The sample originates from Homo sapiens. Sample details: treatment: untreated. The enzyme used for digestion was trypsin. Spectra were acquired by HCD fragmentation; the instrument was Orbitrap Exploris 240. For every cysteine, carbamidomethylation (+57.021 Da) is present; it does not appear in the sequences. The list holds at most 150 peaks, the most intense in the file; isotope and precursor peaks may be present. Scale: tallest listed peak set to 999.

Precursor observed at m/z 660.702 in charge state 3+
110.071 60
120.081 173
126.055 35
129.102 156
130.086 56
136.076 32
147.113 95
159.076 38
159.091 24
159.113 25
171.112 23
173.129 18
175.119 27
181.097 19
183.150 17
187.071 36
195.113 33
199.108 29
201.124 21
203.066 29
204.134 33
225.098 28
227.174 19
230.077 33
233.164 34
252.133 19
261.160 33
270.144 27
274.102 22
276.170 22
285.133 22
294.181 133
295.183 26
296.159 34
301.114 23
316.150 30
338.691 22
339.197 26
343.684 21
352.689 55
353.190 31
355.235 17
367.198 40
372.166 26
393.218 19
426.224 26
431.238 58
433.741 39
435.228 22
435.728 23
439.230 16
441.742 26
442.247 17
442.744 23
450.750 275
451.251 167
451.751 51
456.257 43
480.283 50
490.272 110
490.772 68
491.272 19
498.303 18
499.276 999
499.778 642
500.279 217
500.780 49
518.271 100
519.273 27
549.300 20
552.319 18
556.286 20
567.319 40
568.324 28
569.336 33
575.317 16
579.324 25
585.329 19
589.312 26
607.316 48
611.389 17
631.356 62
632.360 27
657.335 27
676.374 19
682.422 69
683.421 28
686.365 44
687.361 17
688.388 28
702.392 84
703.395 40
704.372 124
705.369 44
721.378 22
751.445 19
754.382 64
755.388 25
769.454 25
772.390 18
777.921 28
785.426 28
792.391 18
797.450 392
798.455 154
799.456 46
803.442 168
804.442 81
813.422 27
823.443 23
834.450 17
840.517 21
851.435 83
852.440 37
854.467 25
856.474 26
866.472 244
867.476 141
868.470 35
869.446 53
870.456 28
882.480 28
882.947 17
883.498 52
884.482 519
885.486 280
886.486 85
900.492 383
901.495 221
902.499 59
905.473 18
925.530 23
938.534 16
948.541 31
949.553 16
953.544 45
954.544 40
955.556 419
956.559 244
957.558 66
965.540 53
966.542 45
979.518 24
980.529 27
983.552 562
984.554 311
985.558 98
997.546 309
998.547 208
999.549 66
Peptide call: DAIRLLDSVPPTAISHFK [secure, 99%]
Formula: C90H146N24O26; Calculated monoisotopic mass: 1979.0840 Da; Matched intensity: 83%; Organism: Homo sapiens; Measured neutral mass: 1979.084 Da
Peaks accounted for: [(147.113, "y1 +K"), (294.181, "y2 +F"), (431.238, "y3 +H"), (518.271, "y4 +S"), (631.356, "y5 +I"), (702.392, "y6 +A"), (803.442, "y7 +T"), (900.492, "y8 +P"), (450.750, "y8(2+)"), (997.546, "y9 +P"), (499.276, "y9(2+)"), (187.071, "b2 +DA"), (456.257, "b4 +IR"), (569.336, "b5 +L"), (682.422, "b6 +L"), (797.450, "b7 +D"), (884.482, "b8 +S"), (983.552, "b9 +V"), (129.102, "y1-18"), (130.086, "y1-17"), (785.426, "y7-18"), (393.218, "y7-18(2+)"), (882.480, "y8-18"), (441.742, "y8-18(2+)"), (490.272, "y9-18(2+)"), (439.230, "b4-17"), (276.170, "b5-18(2+)"), (866.472, "b8-18"), (433.741, "b8-18(2+)"), (965.540, "b9-18"), (159.076, "a2"), (769.454, "a7"), (955.556, "a9"), (171.112, "int(PT-28)"), (173.129, "int(IS-28)"), (181.097, "int(PT-18)"), (195.113, "int(PP)"), (199.108, "int(PT)"), (201.124, "int(IS)"), (203.066, "int(DS)"), (225.098, "int(SH)"), (227.174, "int(LL)"), (252.133, "int(PTA-18)"), (270.144, "int(PTA)"), (285.133, "int(HF)"), (296.159, "int(PPT)"), (316.150, "int(LDS)"), (367.198, "int(PPTA)"), (372.166, "int(SHF)"), (480.283, "int(PPTAI)"), (498.303, "int(RLLD)"), (607.316, "int(PTAISH)"), (110.071, "imm(H)"), (120.081, "imm(F)"), (295.183, "y2 iso1"), (442.247, "y8-18(2+) iso1"), (451.251, "y8(2+) iso1"), (451.751, "y8(2+) iso2"), (490.772, "y9-18(2+) iso1"), (491.272, "y9-18(2+) iso2"), (499.778, "y9(2+) iso1"), (500.279, "y9(2+) iso2"), (500.780, "y9(2+) iso3"), (519.273, "y4 iso1"), (632.360, "y5 iso1"), (683.421, "b6 iso1"), (703.395, "y6 iso1"), (798.455, "b7 iso1"), (799.456, "b7 iso2"), (804.442, "y7 iso1"), (867.476, "b8-18 iso1"), (885.486, "b8 iso1"), (886.486, "b8 iso2"), (901.495, "y8 iso1"), (902.499, "y8 iso2"), (956.559, "a9 iso1"), (957.558, "a9 iso2"), (966.542, "b9-18 iso1"), (984.554, "b9 iso1"), (985.558, "b9 iso2"), (998.547, "y9 iso1"), (999.549, "y9 iso2")]